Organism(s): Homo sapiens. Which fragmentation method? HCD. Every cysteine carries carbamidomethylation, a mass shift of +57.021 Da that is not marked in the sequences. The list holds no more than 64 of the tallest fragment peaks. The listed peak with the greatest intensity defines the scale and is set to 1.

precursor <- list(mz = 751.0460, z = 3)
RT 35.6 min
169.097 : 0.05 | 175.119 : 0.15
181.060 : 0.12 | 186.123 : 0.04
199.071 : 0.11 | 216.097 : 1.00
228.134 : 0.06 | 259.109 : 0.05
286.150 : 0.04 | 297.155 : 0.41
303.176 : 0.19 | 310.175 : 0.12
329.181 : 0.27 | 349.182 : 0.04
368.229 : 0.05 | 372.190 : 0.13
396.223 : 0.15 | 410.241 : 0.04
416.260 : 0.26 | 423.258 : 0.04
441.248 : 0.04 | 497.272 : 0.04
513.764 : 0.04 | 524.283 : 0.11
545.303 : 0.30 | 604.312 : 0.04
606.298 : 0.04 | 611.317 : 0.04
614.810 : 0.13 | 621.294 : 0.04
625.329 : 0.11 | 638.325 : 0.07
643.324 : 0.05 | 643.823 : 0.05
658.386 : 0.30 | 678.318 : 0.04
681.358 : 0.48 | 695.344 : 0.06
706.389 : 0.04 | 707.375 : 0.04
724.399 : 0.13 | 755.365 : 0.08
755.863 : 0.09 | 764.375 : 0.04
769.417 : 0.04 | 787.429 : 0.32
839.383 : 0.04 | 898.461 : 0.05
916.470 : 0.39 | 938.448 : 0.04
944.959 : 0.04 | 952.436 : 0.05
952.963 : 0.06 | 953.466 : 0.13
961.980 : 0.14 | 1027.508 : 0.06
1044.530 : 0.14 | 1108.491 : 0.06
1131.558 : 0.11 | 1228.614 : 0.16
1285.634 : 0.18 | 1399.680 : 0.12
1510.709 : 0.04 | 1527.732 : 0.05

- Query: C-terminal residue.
  Arginine, i.e. R.

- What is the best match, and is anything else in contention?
  * SQLPAQVQNGPSQEELEIQR 99%

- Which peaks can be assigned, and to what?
  - int(PA), 169.097
- y1, 175.119
- b2-NH3, 199.071
- b2, 216.097
- int(QV), 228.134
- y2-NH3, 286.150
- int(PAQ), 297.155
- y2, 303.176
- b3, 329.181
- int(PAQV), 396.223
- int(QLPA), 410.241
- y3, 416.260
- b5, 497.272
- y8-H2O++, 513.764
- int(PAQVQ), 524.283
- y4, 545.303
- y10-NH3++, 606.298
- y10++, 614.810
- b6, 625.329
- int(PAQVQN), 638.325
- y11++, 643.324
- y11++ M+1, 643.823
- y5, 658.386
- b7-H2O, 706.389
- b7-NH3, 707.375
- b7, 724.399
- y13-H2O++, 755.365
- y13-NH3++, 755.863
- y13++, 764.375
- y6-H2O, 769.417
- y6, 787.429
- y7-H2O, 898.461
- y7, 916.470
- y17-NH3++, 953.466
- y17++, 961.980
- y8-NH3, 1027.508
- y8, 1044.530
- y9, 1131.558
- y10, 1228.614
- y11, 1285.634
- y12, 1399.680
- y13-NH3, 1510.709
- y13, 1527.732

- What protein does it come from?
  Protein enabled homolog (ENAH, Q8N8S7), residues 125 to 144.

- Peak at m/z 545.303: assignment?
  The ion observed at m/z 545.303 is y4. It represents the last 4 residues (EIQR), charge 1+.